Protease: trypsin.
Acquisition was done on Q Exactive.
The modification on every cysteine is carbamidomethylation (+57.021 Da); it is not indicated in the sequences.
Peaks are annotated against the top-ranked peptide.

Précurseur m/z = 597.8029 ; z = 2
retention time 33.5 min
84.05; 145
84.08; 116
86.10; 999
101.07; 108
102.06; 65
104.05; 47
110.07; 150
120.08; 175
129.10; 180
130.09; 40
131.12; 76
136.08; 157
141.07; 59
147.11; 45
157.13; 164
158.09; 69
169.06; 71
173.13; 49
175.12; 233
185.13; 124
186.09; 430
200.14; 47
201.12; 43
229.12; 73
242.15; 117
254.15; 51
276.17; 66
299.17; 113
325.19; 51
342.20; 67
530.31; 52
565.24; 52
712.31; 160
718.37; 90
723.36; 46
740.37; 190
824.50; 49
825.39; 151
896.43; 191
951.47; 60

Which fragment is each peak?
y1 at 175.12, y2 at 276.17, y4 at 565.24, y5 at 712.31, y6 at 825.39, y7 at 896.43, b2 at 186.09, b3 at 299.17, b2-NH3 at 169.06, a2 at 158.09, int IA-CO at 157.13, int IA at 185.13, Imm-E-H2O at 84.05, Imm-L/I at 86.10, Imm-E at 102.06, Imm-F at 120.08

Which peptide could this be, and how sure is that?
ANIAIFCETR
Certainty: 0.99

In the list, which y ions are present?
y1, y2, y4, y5, y6 and y7.